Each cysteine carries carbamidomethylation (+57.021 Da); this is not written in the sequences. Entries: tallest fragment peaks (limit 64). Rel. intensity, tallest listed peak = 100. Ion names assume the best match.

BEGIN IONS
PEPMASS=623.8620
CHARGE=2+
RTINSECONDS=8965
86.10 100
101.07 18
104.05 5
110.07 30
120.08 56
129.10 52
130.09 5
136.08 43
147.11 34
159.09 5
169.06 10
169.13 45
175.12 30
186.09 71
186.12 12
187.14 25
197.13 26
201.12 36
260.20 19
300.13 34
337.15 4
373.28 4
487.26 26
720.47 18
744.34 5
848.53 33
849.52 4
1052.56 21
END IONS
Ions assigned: {"y1 +K": 147.11, "y2 +L": 260.20, "y3 +L": 373.28, "y6 +AYI": 720.47, "y7 +Q": 848.53, "b2 +AN": 186.09, "b3 +N": 300.13, "y1-H2O": 129.10, "y1-NH3": 130.09, "b2-NH3": 169.06, "L/I immonium": 86.10, "Q immonium": 101.07, "Y immonium": 136.08}
Proposed sequence: ANNVQAYILLK
Posterior probability: 99%
Modifications: none | Precursor mass error: +1.1 ppm | Intensity explained: 57% | Backbone bonds with an ion: 7 of 10 | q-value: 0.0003 | Protein match: Sel1 repeat family protein (PP_4785, Q88DN9) | Location: 114-124 | Measured neutral mass: 1245.709 Da

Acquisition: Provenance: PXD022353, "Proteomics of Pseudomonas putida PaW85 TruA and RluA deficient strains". Species: Pseudomonas putida KT2440. Recorded for this sample: strain: PaW85 (KT2440 isogenic); material: whole cells; genotype: rluA deletion; medium: M9 glucose + casamino acids; time: mid-log phase. The peptides come from proteins digested with trypsin. Measurements were performed with LTQ Orbitrap XL as the instrument.